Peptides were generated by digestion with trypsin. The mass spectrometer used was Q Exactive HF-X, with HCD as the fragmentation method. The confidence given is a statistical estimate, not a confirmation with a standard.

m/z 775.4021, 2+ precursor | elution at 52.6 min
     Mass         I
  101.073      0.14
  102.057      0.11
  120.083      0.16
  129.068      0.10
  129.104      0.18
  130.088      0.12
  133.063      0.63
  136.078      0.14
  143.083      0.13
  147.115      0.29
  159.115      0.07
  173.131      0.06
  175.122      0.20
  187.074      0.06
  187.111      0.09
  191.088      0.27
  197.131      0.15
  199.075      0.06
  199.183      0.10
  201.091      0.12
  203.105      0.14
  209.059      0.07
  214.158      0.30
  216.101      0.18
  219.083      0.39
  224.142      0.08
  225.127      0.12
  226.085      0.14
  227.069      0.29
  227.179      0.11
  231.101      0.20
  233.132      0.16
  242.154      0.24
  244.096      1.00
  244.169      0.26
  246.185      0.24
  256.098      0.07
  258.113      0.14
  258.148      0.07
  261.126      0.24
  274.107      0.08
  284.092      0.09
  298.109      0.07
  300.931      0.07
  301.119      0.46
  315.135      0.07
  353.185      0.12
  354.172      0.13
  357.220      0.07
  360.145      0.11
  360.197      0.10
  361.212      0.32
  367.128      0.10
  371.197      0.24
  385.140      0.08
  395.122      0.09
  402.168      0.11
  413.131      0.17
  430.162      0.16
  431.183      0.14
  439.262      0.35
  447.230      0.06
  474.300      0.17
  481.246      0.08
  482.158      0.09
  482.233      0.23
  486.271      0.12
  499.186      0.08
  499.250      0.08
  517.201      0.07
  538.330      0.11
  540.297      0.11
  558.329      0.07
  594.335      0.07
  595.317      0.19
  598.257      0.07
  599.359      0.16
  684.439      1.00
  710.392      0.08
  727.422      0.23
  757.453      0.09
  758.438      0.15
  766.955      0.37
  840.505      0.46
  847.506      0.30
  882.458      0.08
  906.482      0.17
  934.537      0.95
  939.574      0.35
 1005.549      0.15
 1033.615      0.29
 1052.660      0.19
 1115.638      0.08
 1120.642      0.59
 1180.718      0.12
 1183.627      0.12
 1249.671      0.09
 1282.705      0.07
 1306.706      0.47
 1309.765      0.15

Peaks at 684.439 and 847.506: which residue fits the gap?
The distance between the peaks is 163.067, which fits the residue mass of tyrosine (Y), 163.063.

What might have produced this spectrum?
DQGESVSYPLLDVK - very strong

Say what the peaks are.
684.439: y_6, 244.096: b_2, 934.537: y_8, 1120.642: y_10, 1306.706: y_12, 301.119: b_3, 439.262: internal-PLLD, 361.212: y_3, 847.506: y_7, 227.069: b_2-17, 147.115: y_1, 1033.615: y_9, 246.185: y_2, 129.104: y_1-18, 216.101: a_2, 474.300: y_4, 430.162: b_4, 101.073: immonium Q, 226.085: b_2-18, 136.078: immonium Y, 130.088: y_1-17, 102.057: immonium E, 402.168: a_4, 538.330: internal-PLLDV, 284.092: b_3-17, 499.186: b_5-18, 274.107: internal-GES, 256.098: internal-GES-18, 598.257: b_6-18, 315.135: internal-QGE, 517.201: b_5, 447.230: internal-VSYP
Probable second peptide in the scan: QLEQLVIQLNQPK, charge 2, m/z 775.96; its peaks: 242.154: b_2, 244.169: y_2, 371.197: b_3, 486.271: y_4, 599.359: y_5, 727.422: y_6, 840.505: y_7, 939.574: y_8, 1052.660: y_9, 1180.718: y_10, 1309.765: y_11